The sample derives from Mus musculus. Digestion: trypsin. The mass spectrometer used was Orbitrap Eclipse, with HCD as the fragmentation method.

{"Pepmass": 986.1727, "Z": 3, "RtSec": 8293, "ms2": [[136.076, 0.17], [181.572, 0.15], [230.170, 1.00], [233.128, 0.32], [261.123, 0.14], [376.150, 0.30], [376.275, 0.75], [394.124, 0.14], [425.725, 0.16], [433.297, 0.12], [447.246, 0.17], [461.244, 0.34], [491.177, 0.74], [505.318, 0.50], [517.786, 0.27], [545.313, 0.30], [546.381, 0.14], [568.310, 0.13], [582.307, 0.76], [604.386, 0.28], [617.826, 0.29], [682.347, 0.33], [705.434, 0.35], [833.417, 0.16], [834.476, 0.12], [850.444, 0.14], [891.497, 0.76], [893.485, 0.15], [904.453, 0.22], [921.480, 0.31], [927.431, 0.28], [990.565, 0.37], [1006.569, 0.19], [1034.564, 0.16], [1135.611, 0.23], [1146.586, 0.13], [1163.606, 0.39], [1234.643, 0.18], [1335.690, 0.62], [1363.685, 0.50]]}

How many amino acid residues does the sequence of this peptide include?
22 residues long.

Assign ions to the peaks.
y1+ +K[+229.1629] = 376.275 | y2+ +E = 505.318 | y3+ +V = 604.386 | y4+ +T = 705.434 | y5+ +E = 834.476 | y6+ +G = 891.497 | y7+ +V = 990.565 | b5+ = 850.444 | b5++ = 425.725 | b6+ +A = 921.480 | b6++ = 461.244 | b7+ +L = 1034.564 | b7++ = 517.786 | b8+ +E = 1163.606 | b8++ = 582.307 | b9+ +A = 1234.643 | b9++ = 617.826 | b10+ +E = 1363.685 | b10++ = 682.347 | b14++ = 927.431 | b5-NH3+ = 833.417 | b6-NH3+ = 904.453 | b8-NH3+ = 1146.586 | a6+ = 893.485 | a7+ = 1006.569 | a8+ = 1135.611 | a10+ = 1335.690 | int PY-CO = 233.128 | int PY = 261.123 | int PYD = 376.150 | int YDD = 394.124 | int PYDD = 491.177 | imm Y = 136.076 | tag ion = 230.170

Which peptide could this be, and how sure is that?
{"[+229.1629]-RDFMAALEAEPYDDIVGETVEK[+229.1629]": "99%"}

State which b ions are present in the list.
b5, b6, b7, b8, b9, b10 and b14.

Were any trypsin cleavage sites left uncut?
1, namely after R1.

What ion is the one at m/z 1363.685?
Peak m/z 1363.685 -> b10+: the first 10 residues (RDFMAALEAE), charge 1+.